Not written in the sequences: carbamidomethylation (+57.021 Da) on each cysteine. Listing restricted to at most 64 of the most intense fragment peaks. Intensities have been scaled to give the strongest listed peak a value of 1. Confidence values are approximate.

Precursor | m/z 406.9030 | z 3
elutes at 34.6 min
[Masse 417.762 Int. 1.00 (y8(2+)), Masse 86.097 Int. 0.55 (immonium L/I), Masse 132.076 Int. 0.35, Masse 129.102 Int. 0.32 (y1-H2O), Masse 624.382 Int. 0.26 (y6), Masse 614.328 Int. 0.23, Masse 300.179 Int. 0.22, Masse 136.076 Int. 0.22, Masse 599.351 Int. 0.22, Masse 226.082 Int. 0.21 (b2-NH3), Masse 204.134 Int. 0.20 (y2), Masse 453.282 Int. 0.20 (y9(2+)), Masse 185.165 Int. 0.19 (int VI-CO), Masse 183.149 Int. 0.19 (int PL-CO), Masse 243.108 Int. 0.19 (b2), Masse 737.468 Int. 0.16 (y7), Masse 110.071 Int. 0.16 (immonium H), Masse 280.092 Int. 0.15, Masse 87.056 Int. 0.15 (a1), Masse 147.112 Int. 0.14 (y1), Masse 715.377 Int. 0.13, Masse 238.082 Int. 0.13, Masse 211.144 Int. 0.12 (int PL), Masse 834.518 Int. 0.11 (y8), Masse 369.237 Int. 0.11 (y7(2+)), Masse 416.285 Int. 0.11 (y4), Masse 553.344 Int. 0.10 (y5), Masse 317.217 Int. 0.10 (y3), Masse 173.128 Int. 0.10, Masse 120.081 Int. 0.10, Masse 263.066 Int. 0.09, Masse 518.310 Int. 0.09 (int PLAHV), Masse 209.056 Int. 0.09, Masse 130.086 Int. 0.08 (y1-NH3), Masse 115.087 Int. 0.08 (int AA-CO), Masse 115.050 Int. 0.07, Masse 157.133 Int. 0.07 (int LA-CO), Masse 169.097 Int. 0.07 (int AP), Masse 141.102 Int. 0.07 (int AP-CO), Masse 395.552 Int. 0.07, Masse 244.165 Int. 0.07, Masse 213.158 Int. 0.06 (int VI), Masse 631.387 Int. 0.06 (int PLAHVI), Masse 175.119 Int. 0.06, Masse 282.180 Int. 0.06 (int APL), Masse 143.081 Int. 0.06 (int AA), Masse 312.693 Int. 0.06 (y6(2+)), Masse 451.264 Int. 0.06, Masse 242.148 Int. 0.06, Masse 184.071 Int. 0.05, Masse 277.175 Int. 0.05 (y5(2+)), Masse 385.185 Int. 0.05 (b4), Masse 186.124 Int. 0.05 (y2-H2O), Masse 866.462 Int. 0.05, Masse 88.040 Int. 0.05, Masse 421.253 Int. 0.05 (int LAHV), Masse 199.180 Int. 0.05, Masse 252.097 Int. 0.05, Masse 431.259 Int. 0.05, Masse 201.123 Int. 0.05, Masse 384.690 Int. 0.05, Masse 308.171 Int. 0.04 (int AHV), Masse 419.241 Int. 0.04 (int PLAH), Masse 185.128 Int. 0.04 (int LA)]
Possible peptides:
#1 NQAAPLAHVIGK, probability 99%
Chemical formula: C54H91N17O15
Monoisotopic mass: 1217.6881 Da
Precursor mass error: -0.7 ppm
Intensity explained: 67%
Cleavages seen: 10 of 11
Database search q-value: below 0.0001
Observed mass: 1217.687 Da

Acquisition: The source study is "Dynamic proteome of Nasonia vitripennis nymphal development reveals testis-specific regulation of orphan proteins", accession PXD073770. Taxonomy: Nasonia vitripennis. Proteolysis was carried out with trypsin. Spectra from Q Exactive HF.